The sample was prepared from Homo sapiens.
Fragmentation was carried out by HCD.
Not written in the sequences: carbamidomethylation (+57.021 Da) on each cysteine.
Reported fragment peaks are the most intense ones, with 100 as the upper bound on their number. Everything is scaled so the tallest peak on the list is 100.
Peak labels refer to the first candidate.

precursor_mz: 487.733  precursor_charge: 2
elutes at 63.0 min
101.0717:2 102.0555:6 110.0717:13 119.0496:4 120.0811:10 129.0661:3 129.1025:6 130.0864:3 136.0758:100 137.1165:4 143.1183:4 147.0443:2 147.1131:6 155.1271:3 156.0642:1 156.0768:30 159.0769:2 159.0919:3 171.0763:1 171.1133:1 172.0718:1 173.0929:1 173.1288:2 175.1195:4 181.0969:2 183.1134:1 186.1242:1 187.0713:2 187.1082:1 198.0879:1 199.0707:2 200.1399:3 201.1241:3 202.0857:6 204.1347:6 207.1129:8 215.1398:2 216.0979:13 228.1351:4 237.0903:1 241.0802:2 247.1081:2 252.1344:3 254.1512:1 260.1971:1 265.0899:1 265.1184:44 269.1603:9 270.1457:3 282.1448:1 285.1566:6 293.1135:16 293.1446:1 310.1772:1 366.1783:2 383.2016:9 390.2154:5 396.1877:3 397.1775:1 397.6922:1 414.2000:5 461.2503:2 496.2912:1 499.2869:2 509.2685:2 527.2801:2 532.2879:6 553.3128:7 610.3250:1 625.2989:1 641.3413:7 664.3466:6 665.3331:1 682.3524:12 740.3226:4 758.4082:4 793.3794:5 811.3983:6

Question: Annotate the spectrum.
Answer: 156.0768 y_1+, 269.1603 y_2+, 383.2016 y_3+, 496.2912 y_4+, 553.3128 y_5+, 682.3524 y_6+, 811.3983 y_7+, 293.1135 b_2+, 366.1783 y_3-NH3+, 664.3466 y_6-H2O+, 665.3331 y_6-NH3+, 793.3794 y_7-H2O+, 397.6922 y_7-NH3++, 265.1184 a_2+, 143.1183 internal GI-CO, 159.0769 internal EG-CO, 171.1133 internal GI, 187.0713 internal EG, 200.1399 internal IN-CO, 228.1351 internal IN, 285.1566 internal GIN, 414.2000 internal EGIN, 102.0555 Imm-E, 110.0717 Imm-H, 136.0758 Imm-Y

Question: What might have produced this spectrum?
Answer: YEEGINIH
Confidence in the match: 0.99